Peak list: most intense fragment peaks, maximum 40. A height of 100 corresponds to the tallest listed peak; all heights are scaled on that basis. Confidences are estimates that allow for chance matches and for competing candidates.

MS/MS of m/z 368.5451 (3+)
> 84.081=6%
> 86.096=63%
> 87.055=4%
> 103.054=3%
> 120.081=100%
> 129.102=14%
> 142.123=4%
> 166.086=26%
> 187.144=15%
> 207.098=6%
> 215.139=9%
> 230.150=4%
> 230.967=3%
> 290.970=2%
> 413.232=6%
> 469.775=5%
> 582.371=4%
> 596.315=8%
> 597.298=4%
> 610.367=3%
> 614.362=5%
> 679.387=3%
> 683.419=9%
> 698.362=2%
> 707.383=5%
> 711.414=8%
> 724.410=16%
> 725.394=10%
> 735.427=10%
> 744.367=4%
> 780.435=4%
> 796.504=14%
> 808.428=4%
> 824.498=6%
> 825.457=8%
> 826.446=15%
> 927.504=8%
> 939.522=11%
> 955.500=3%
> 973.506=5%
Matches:
1. ITKDRPINF (0.99)
Monoisotopic mass: 1102.6135 Da
Intensity explained: 64%
Bonds covered: 5 of 8
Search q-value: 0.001
Protein match: Sentrin-specific protease 1 (SENP1, Q9P0U3)
Residues: 614-622
Taxon: Homo sapiens
Neutral mass: 1102.613 Da
Peaks accounted for: 166.086 = y1; 215.139 = b2; 614.362 = b5; 711.414 = b6; 824.498 = b7; 469.775 = b8++; 744.367 = y6-NH3; 973.506 = y8-NH3; 187.144 = a2; 683.419 = a6; 796.504 = a7; 230.150 = internal-TK; 84.081 = immonium K-NH3; 86.096 = immonium L/I; 87.055 = immonium N; 120.081 = immonium F

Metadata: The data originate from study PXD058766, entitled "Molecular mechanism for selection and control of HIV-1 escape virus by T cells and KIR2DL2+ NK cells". The study's record names Homo sapiens and Human immunodeficiency virus 1. Experimental condition: strain: CD4.221-C*12:02; material: B lymphoblastoid cells; treatment: HIV-1 NL4-3 PolV472A infection; genotype: virus Pol V472A mutant; time: 3 days post infection; extract: HLA class I peptides (W6/32 immunoprecipitation); fraction: even fraction pool. Was there a digestion step? No, the peptides were measured without protease treatment. Run on Q Exactive HF.